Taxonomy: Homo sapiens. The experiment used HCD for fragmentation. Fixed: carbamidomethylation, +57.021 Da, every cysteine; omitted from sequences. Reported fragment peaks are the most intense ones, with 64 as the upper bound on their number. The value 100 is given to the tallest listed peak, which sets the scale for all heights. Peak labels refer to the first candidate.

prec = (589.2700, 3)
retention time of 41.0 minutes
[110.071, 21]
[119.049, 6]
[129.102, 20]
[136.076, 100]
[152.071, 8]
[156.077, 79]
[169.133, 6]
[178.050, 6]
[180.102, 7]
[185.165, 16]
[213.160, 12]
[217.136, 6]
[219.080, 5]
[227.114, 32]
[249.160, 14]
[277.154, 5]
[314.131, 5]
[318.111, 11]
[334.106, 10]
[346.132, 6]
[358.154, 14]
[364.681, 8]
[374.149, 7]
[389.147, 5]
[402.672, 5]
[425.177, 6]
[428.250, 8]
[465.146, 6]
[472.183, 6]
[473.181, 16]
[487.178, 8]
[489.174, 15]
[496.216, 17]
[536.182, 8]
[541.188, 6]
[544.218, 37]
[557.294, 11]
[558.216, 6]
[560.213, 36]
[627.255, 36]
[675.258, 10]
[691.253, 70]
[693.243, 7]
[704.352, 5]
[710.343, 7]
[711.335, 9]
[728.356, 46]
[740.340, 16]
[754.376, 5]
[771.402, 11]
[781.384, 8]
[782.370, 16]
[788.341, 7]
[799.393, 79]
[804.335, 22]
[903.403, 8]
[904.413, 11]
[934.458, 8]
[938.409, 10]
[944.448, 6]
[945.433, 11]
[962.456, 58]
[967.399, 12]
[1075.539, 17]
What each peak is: 156.077 = y1 +H, 227.114 = y2 +A, 358.154 = y3 +M, 473.181 = y4 +D, 544.218 = y5 +A, 691.253 = y6 +M(+15.99), 346.132 = y6²⁺, 804.335 = y7 +L, 402.672 = y7²⁺, 967.399 = y8 +Y, 428.250 = b4, 557.294 = b5 +E, 728.356 = b7 +NG, 364.681 = b7²⁺, 799.393 = b8 +A, 962.456 = b9 +Y, 1075.539 = b10 +L, 627.255 = y6-CH4SO, 314.131 = y6-CH4SO²⁺, 740.340 = y7-CH4SO, 903.403 = y8-CH4SO, 710.343 = b7-H2O, 711.335 = b7-NH3, 781.384 = b8-H2O, 782.370 = b8-NH3, 944.448 = b9-H2O, 945.433 = b9-NH3, 771.402 = a8, 934.458 = a9, 219.080 = internal M(+15.99)A, 249.160 = internal YL-CO, 277.154 = internal YL, 318.111 = internal ADM, 334.106 = internal M(+15.99)AD, 389.147 = internal ADMA, 465.146 = internal M(+15.99)ADM, 110.071 = imm(H), 136.076 = imm(Y)
First choice: KIADENGAYLM(+15.99)ADMAH [likely, 80%]; or KIADENGAYLMADM(+15.99)AH [unlikely, 15%]
Positional isomers that this scan does not fully resolve.
Taxon: Homo sapiens
Precursor neutral mass: 1764.788 Da